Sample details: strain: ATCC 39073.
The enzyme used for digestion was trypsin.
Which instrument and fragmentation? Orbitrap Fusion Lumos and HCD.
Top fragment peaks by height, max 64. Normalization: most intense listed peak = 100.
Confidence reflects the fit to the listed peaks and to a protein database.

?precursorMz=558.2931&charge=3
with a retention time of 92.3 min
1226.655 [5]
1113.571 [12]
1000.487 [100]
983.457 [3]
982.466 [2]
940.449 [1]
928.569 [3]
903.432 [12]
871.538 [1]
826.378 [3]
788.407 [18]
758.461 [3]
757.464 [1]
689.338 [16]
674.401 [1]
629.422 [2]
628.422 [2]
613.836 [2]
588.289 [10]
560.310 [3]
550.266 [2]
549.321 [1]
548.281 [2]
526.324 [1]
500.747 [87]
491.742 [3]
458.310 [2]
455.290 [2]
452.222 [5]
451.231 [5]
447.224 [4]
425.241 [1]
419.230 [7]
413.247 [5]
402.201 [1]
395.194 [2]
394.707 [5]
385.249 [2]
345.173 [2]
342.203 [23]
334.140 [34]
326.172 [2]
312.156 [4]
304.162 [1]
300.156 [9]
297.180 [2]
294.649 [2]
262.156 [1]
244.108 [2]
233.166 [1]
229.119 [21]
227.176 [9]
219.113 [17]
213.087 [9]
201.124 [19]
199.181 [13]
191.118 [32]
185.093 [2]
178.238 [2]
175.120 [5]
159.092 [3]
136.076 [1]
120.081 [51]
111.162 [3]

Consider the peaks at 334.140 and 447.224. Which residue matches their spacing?
The residue matching the gap of 113.084 is leucine or isoleucine (L/I), residue mass 113.084.

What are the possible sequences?
FADILLPDVTHFER (99%)

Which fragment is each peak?
1000.487 y8 | 500.747 y8²⁺ | 120.081 immonium F | 334.140 b3 | 191.118 a2 | 342.203 int(DIL) | 229.119 int(DI) | 201.124 int(VT) | 788.407 y6 | 219.113 b2 | 689.338 y5 | 199.181 int(IL-CO) | 903.432 y7 | 1113.571 y9 | 588.289 y4 | 227.176 int(IL) | 213.087 int(PD) | 300.156 int(ADI) | 419.230 a4 | 451.231 y3 | 452.222 y7²⁺ | 175.120 y1 | 394.707 y6²⁺ | 1226.655 y10 | 312.156 int(PDV) | 447.224 b4 | 491.742 y8-H2O²⁺ | 983.457 y8-NH3 | 560.310 b5 | 294.649 y4²⁺ | 613.836 y10²⁺ | 185.093 int(PD-CO) | 345.173 y5²⁺ | 548.281 y9-H2O²⁺ | 550.266 int(PDVTH) | 455.290 int(DILL) | 326.172 int(LPD) | 304.162 y2 | 425.241 int(LPDV)

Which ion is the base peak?
m/z 1000.487, ion y8, the last 8 residues (PDVTHFER), charge 1+.

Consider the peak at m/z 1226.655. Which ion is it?
The annotation at m/z 1226.655 is y10, which stands for the last 10 residues (LLPDVTHFER), charge 1+.

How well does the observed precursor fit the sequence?
The theoretical value, m/z 558.2946, yields a relative error of -2.7 ppm.